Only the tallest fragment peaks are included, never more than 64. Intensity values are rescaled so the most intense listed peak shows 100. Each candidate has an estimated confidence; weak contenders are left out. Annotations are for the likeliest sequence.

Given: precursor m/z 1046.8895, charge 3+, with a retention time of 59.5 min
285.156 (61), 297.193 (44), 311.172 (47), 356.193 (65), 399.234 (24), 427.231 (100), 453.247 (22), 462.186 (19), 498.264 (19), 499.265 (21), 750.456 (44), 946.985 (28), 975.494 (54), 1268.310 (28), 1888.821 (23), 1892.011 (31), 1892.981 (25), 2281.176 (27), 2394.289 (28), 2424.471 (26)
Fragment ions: [(975.494, "y9"), (285.156, "b4"), (356.193, "b5 +A"), (427.231, "b6 +A"), (498.264, "b7 +A"), (399.234, "a6"), (297.193, "internal PAK"), (311.172, "internal AAAP")]
Best candidate: AAAAAAAPAKPAATLPPHQVLNMPSLSPTMSR, probability 0.60; alternatively something unlisted, probability 0.40

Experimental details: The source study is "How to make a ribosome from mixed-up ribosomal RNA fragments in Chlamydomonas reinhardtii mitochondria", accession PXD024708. Sampled organism(s): Chlamydomonas reinhardtii. Digestion enzyme: trypsin. Analysis was carried out on Q Exactive.